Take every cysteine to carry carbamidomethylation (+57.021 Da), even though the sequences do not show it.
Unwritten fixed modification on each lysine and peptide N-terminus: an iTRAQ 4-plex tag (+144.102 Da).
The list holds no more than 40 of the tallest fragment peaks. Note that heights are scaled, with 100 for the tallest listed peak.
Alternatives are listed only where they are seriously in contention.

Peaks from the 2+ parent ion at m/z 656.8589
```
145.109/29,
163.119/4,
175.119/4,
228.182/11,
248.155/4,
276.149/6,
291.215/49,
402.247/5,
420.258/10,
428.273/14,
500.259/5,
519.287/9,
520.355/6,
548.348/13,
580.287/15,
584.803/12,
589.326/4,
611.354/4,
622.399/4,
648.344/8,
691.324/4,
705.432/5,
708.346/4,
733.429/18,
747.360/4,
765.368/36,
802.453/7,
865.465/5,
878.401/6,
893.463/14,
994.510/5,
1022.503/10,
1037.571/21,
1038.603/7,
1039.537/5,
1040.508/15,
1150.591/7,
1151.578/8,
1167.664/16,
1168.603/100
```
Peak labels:
y1 +K: 291.215
y2 +E: 420.258
y3 +C: 580.287
y4 +Q: 708.346
y5 +G: 765.368
y6 +K: 1037.571
y6++: 519.287
b1 +M: 276.149
b2 +K: 548.348
b4 +GQ: 733.429
b5 +C: 893.463
b6 +E: 1022.503
y2-H2O: 402.247
y4-NH3: 691.324
y5-H2O: 747.360
a1: 248.155
a2: 520.355
a4: 705.432
a5: 865.465
a6: 994.510
precursor-NH3++: 648.344
whole tag: 145.109
First choice: MKGQCEK
Probability: 99%
Modifications: only the fixed ones
Monoisotopic mass: 1311.7004 Da
Matched intensity: 55%
Cleavages seen: 6 of 6
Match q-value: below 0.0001
Neutral mass: 1311.703 Da

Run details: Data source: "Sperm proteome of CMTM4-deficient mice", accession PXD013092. The sample was sourced from Mus musculus. Sample conditions: material: sperm; itraq mix: Cmtm4 knockout and wild type. The enzyme used for digestion was trypsin. Source instrument: Q Exactive.